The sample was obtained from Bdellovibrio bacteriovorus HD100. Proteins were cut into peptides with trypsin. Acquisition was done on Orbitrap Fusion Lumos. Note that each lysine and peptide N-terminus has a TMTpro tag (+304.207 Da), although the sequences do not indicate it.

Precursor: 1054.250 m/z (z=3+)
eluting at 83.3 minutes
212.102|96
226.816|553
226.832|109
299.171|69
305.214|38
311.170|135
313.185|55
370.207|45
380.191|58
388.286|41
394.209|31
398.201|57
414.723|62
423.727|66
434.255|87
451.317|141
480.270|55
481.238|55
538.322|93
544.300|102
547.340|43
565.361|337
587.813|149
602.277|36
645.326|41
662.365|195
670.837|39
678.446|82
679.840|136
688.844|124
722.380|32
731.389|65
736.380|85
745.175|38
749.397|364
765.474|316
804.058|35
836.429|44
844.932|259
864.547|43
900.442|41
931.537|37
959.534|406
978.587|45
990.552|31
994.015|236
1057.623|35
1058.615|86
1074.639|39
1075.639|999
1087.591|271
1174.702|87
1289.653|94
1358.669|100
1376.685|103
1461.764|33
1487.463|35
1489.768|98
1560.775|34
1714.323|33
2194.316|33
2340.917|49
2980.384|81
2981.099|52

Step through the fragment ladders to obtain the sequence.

For the precursor at m/z 1054.250 in charge state 3+, the neutral mass is 3159.728 Da.

y ions in order from the C-terminus, measured from water plus a proton (19.018):
y1 451.317: +432.299 = K(+304.21)
y2 565.361: +114.044 = N
y3 678.446: +113.085 = L/I
y4 765.474: +87.028 = S
y5 864.547: +99.073 = V
y6 978.587: +114.040 = N
y7 1075.639: +97.052 = P
y8 1174.702: +99.063 = V
MH+ minus the last y ion: 1986.03 = unidentified residues

b fragments, read from the N-terminus, starting with one proton (1.007):
b1 434.255: +433.248 = E with the terminal +304.21
b2 547.340: +113.085 = L/I
b3 662.365: +115.025 = D
b4 749.397: +87.032 = S
b6 959.534: +210.137 = a gap that may be L/I + P (this step gives no order)
b7 1087.591: +128.057 = Q
b9 1289.653: +202.062 = a gap that may be A + M, or C + V, or D + S (this step gives no order)
b10 1376.685: +87.032 = S
b11 1489.768: +113.083 = L/I

Joining the ladders at b 1489.768 and y 1174.702: 497.27 = unidentified residues

These steps get as far as ELDS[gap 210.137]Q[gap 202.062]SL[gap 497.27]VPNVSLNK, leaving the gaps open. Leu and Ile weigh the same, so both are written L.

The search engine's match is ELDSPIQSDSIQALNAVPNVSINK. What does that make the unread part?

The gap of 210.137 is PI, calculated 210.137.
The gap of 202.062 is SD, calculated 202.059.
The gap of 497.27 is QALNA, calculated 497.260.
Total: 3159.727 Da calculated, 3159.728 Da from the precursor.

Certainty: near certain
Annotated peaks: {"212.102": "internal PN", "299.171": "internal ALN", "305.214": "tag ion", "311.170": "internal VPN", "313.185": "internal IQA", "370.207": "internal ALNA", "398.201": "internal PNVS", "434.255": "b1", "451.317": "y1", "538.322": "y7(2+)", "547.340": "b2", "565.361": "y2", "662.365": "b3", "678.446": "y3", "731.389": "b4-18", "749.397": "b4", "765.474": "y4", "864.547": "y5", "931.537": "a6", "959.534": "b6", "978.587": "y6", "1057.623": "y7-18", "1058.615": "y7-17", "1075.639": "y7", "1087.591": "b7", "1174.702": "y8", "1289.653": "b9", "1358.669": "b10-18", "1376.685": "b10", "1461.764": "a11", "1489.768": "b11"}